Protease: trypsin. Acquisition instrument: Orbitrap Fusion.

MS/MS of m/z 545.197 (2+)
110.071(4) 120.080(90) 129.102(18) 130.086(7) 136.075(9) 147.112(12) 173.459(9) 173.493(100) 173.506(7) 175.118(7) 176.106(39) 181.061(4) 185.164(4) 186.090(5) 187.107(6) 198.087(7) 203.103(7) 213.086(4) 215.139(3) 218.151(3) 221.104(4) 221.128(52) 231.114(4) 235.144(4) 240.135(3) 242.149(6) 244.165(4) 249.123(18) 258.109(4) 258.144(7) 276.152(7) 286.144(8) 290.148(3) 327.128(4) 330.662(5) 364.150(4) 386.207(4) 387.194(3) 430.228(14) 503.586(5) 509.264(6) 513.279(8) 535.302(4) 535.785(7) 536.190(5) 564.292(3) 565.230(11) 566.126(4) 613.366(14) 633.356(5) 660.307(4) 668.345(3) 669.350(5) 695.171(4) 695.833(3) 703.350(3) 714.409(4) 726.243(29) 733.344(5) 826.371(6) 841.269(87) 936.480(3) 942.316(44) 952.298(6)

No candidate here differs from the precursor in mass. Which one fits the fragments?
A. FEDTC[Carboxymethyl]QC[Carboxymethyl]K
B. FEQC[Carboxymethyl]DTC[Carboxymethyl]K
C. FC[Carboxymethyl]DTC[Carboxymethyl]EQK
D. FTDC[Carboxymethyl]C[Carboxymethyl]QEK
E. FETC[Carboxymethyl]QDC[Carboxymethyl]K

Answer D: FTDC[Carboxymethyl]C[Carboxymethyl]QEK. Matched b and y ions stand at 2 for A, 2 for B, 3 for C, 8 for D and 2 for E.

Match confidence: firm
Marked peaks: imm F 120.080 | y(1)-H2O 129.102 | y(1)-NH3 130.086 | y(1) 147.112 | a(2) 221.128 | b(2)-H2O 231.114 | b(2) 249.123 | QE internal 258.109 | y(2)-H2O 258.144 | y(2) 276.152 | b(3) 364.150 | y(3)-H2O 386.207 | precursor-H2O^2 536.190 | y(4) 565.230 | DC[Carboxymethyl]C[Carboxymethyl]Q internal 566.126 | y(5) 726.243 | y(6) 841.269 | y(7) 942.316